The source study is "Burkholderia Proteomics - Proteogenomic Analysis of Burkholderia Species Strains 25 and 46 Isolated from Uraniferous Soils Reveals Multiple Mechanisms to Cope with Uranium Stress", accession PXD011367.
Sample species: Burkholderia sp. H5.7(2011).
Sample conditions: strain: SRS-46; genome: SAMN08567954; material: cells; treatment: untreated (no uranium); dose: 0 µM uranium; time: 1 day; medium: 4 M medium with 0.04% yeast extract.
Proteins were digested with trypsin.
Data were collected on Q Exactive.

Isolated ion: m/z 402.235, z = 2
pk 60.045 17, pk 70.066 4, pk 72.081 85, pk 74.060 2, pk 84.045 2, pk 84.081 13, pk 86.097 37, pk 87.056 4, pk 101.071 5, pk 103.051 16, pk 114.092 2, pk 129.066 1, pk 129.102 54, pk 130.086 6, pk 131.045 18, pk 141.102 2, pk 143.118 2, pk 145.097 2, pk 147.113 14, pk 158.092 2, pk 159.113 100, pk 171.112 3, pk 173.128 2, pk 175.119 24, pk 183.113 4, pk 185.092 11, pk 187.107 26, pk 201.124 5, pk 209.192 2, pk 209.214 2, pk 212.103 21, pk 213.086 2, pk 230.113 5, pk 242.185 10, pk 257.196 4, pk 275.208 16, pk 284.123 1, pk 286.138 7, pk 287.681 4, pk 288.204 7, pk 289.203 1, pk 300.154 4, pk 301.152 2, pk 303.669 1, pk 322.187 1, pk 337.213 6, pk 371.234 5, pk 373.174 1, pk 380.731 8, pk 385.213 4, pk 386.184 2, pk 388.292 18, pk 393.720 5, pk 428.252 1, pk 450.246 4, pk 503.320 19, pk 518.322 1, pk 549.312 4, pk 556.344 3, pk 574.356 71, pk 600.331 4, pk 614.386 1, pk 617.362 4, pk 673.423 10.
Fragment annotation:
- 72.081: imm. V
- 574.356: y5+
- 129.102: y1-H2O+
- 86.097: imm. L/I
- 212.103: b2-H2O+
- 503.320: y4+
- 388.292: y3+
- 131.045: b1+
- 60.045: imm. S
- 103.051: a1+
- 275.208: y2+
- 147.113: y1+
- 84.081: imm. K-NH3
- 242.185: internal IK
- 673.423: y6+
- 286.138: internal VAD
- 130.086: y1-NH3+
- 337.213: y6++
- 230.113: b2+
- 393.720: parent-NH3++
- 300.154: internal ADI
- 257.196: y2-H2O+
- 287.681: y5++
- 171.112: internal VA
- 556.344: y5-H2O+
- 143.118: internal VA-CO
- 301.152: b3+
- 428.252: internal ADIK
Candidate peptides:
1) (carb)-SVADIKK | fairly high, 85%
From protein: Small ribosomal subunit protein uS15 (rpsO, A0A095G4H4) | Stretches of unproven order: none